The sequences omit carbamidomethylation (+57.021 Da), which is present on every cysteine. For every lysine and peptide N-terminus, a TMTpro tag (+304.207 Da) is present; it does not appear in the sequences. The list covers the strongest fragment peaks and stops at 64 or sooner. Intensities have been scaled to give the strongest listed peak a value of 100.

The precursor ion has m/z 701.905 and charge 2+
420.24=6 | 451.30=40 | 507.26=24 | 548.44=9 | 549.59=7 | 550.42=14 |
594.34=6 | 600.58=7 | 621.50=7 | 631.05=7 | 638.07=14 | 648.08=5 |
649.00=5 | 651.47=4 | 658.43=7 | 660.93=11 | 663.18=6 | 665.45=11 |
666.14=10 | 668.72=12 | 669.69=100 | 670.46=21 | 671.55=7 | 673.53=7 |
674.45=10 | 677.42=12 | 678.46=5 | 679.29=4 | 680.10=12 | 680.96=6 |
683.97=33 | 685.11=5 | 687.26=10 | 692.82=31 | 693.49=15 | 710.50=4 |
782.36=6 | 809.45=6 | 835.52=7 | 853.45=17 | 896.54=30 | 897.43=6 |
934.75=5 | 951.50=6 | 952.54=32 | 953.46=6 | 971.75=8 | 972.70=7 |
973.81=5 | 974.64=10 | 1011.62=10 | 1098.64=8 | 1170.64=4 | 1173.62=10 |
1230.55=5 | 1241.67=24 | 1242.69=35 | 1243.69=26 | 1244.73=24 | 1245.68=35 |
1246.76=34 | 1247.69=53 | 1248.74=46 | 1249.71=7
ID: SDSTSAVK
ID confidence: almost certain, 99%
Modifications: only the fixed ones
Calculated monoisotopic mass: 1401.7961 Da
Intensity explained: 27%
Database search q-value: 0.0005
Protein: Microtubule-associated protein 1B (MAP1B, P46821)
Assigned peaks:
- y1, 451.30
- b2, 507.26
- y2, 550.42
- b3, 594.34
- y3, 621.50
- b4-H2O, 677.42
- b4-H2O 13C, 678.46
- prec-H2O^2+, 692.82
- b5, 782.36
- y5, 809.45
- b6-H2O, 835.52
- b6, 853.45
- y6, 896.54
- y6 13C, 897.43
- b7, 952.54
- b7 13C, 953.46
- y7, 1011.62

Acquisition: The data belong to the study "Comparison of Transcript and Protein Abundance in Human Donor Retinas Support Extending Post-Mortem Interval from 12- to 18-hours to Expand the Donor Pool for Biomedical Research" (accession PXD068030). Organism of origin: Homo sapiens. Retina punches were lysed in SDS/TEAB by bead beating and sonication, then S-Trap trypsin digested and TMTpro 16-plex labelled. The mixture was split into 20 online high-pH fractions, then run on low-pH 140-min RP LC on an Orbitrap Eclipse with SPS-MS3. Conditions of this sample: material: retina (macular punch inferior to fovea); mixed in multiplex: post-mortem interval 12 h and 18 h, 7 donors; fraction: high pH fraction 22% acetonitrile. Proteolysis was carried out with trypsin. Recorded with CID fragmentation (instrument: Orbitrap Eclipse). Expect fragment mass errors of up to 0.5 m/z.